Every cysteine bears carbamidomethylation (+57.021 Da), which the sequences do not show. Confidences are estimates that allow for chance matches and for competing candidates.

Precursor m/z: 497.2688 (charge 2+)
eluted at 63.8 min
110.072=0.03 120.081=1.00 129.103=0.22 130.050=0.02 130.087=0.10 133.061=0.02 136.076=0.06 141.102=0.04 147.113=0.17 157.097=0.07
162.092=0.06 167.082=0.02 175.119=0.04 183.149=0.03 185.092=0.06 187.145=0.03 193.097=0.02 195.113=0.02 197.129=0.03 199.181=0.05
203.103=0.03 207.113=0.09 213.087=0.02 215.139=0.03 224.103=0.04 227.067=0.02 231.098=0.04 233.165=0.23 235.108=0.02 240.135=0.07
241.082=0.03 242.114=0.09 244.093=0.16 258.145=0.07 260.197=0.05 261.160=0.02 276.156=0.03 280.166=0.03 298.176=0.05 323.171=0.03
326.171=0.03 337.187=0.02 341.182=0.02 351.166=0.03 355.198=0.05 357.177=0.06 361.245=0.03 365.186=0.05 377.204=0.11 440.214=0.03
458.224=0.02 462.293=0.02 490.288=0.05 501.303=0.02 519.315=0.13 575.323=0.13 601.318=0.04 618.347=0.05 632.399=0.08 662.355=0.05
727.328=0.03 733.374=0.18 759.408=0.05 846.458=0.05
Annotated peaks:
imm(F): 120.081
y1-H2O: 129.103
y1-NH3: 130.087
y1: 147.113
internal LT-CO: 187.145
internal LT-H2O: 197.129
internal TE-CO: 203.103
internal TE-H2O: 213.087
internal LT: 215.139
internal TE: 231.098
a2: 233.165
internal DQ: 244.093
y2-H2O: 258.145
b2: 261.160
y2: 276.156
internal LDQ: 357.177
y3: 377.204
internal DQLT: 458.224
y4: 490.288
y5-NH3: 601.318
y5: 618.347
y6: 733.374
y7: 846.458
Sequence: FLDQLTEK
Confidence: confident
Chemical formula: C45H72N10O15 | Calculated mass: 992.5179 Da | Precursor error: +5.2 ppm | Share of listed intensity explained: 60% | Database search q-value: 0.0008 | Source protein: Coiled-coil domain containing 170 (Ccdc170, D3YXL0) | Protein's organism: Mus musculus | Observed mass: 992.523 Da | Stretches of unproven order: none

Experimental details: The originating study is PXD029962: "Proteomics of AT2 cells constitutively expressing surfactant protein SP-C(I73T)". The material is from Mus musculus. Experimental condition: strain: C57BL/6J; material: isolated lung alveolar type 2 cells; genotype: Sftpc I73T knock-in (I73T/CreERT). Digestion protease: trypsin. Spectra were acquired by HCD fragmentation; the instrument was Q Exactive HF.